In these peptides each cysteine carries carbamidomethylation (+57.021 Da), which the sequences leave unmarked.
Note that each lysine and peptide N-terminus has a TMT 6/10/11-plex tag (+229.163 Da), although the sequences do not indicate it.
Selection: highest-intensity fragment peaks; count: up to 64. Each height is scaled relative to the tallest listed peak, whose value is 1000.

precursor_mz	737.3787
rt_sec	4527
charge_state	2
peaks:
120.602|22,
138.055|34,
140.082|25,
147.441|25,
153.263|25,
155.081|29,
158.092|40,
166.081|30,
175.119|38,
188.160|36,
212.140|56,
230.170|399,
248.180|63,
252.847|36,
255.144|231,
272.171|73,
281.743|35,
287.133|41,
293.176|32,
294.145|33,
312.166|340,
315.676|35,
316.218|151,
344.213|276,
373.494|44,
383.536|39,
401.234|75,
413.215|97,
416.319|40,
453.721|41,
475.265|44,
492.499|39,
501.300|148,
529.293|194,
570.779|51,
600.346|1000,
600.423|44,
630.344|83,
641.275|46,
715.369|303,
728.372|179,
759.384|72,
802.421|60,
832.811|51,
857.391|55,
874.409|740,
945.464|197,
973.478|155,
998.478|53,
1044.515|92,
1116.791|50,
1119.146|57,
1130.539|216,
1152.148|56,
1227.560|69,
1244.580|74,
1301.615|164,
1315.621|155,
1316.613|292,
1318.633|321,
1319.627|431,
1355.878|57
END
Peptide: NGQTEDVATGPR (secure)
Modified residues: only the fixed ones | Chemical formula: C57[13C]4H101N18[15N]O23 | Precursor error: +0.4 ppm | Intensity explained: 65% | Bond coverage: 10 of 11 | From protein: Biorientation of chromosomes in cell division protein 1-like 1 (BOD1L1, Q8NFC6) | Residues: 1499-1510 | Observed mass: 1472.743 Da
Fragment matches: 155.081 is int(GP), 158.092 is y1-NH3, 175.119 is y1, 230.170 is cleaved tag, 255.144 is y2-NH3, 272.171 is y2, 287.133 is int(GQT), 312.166 is y3-NH3, 316.218 is a1, 344.213 is b1, 401.234 is b2, 413.215 is y4-NH3, 501.300 is a3, 529.293 is b3, 600.346 is y6, 630.344 is b4, 715.369 is y7, 728.372 is prec-H2O^2, 759.384 is b5, 857.391 is b6-NH3, 874.409 is b6, 945.464 is y9, 973.478 is b7, 1044.515 is b8, 1130.539 is y11

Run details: The sample comes from Homo sapiens. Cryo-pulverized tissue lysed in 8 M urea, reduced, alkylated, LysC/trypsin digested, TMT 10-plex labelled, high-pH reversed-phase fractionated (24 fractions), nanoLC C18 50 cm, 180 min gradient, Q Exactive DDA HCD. The sample: material: lung tissue; clinical group: never-smoker lung adenocarcinoma without EGFR or ALK alteration; extract: tryptic peptides, high-pH reversed-phase fraction, global proteome; fraction: 4. The peptides result from digestion with trypsin. Fragmentation by HCD; spectra measured on Q Exactive.